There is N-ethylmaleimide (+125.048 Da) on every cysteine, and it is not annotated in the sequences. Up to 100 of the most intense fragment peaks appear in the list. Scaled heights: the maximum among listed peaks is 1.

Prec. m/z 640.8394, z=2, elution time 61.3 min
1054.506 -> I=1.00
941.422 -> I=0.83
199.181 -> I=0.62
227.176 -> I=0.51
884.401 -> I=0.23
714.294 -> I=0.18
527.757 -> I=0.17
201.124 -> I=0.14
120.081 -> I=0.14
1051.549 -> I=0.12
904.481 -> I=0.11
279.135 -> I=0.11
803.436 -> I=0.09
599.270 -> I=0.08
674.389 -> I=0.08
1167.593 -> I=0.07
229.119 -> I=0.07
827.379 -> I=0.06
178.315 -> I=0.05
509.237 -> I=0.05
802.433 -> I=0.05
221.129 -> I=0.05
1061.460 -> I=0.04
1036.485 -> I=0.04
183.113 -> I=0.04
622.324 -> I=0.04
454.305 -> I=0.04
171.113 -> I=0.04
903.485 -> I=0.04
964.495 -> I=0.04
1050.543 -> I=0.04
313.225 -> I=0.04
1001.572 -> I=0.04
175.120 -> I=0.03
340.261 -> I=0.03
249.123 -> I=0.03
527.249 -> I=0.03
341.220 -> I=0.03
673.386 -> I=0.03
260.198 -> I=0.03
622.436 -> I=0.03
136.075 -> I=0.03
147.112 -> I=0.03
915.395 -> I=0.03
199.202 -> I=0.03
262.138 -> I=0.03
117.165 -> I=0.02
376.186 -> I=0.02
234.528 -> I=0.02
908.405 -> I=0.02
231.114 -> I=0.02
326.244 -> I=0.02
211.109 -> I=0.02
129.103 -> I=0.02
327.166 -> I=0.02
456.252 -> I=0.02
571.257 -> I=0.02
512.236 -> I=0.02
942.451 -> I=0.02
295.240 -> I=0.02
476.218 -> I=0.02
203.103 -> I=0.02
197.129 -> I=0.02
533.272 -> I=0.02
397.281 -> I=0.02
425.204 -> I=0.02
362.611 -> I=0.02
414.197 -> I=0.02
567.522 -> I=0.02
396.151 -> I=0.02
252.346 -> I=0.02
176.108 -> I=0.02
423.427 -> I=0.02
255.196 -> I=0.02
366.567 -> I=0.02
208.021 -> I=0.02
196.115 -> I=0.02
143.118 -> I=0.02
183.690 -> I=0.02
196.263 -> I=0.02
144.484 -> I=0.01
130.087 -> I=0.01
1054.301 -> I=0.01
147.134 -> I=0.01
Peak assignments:
y(1) +K	147.11
y(2) +D	262.14
y(3) +Y	425.20
y(4) +S	512.24
y(5) +S	599.27
y(6) +D	714.29
y(7) +I	827.38
y(7)^2+	414.20
y(8) +G	884.40
y(9) +G	941.42
y(10) +L	1054.51
y(10)^2+	527.76
y(11) +L	1167.59
b(2) +LL	227.18
b(3) +L	340.26
b(4) +G	397.28
b(5) +G	454.31
y(1)-H2O	129.10
y(1)-NH3	130.09
a(2)	199.18
int. LG-CO	143.12
int. LG	171.11
int. ID-CO	201.12
int. ID	229.12
int. LLGG	341.22
imm. Y	136.08
Possible identities:
1. LLLGGIDSSYDK (99%)
PTMs: none; Elemental formula: C57H93N13O20; Mass error: -1.4 ppm; Intensity explained: 68%; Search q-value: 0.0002; Residues the ladder does not order: none

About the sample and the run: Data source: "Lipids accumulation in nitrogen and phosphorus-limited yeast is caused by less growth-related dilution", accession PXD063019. Species listed for the study: Yarrowia lipolytica and Rhodotorula toruloides. Digestion: trypsin. How were the ions fragmented? By HCD.